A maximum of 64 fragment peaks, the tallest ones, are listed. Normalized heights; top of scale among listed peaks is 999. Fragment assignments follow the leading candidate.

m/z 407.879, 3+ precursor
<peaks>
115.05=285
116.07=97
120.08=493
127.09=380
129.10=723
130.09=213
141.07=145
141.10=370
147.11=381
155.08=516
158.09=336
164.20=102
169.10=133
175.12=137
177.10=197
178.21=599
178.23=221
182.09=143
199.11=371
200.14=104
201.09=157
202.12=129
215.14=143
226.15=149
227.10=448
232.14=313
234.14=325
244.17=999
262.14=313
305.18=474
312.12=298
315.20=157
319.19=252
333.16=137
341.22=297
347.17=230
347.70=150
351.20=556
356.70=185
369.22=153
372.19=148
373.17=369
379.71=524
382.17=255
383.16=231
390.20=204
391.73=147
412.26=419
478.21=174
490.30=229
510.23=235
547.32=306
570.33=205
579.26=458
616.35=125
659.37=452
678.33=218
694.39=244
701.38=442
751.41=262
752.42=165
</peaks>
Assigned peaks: 147.11 (y1), 234.14 (y2), 305.18 (y3), 547.32 (y4), 694.39 (y5), 347.70 (y5(2+)), 751.41 (y6), 129.10 (y1-18), 130.09 (y1-17), 182.09 (b2-18), 312.12 (b3-17), 382.17 (b4-18), 383.16 (b4-17), 510.23 (b6-18), 347.17 (AAGF internal), 120.08 (imm(F))
Possible sequences:
- QAEAAGFK(+114.04)ASK | secure
Bond coverage: 6 of 10; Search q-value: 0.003; Organism: Homo sapiens

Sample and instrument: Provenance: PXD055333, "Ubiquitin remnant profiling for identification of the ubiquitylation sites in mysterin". This sample is of Homo sapiens origin. The enzyme used for digestion was trypsin. Mass spectrometer Orbitrap Fusion Lumos, fragmentation HCD.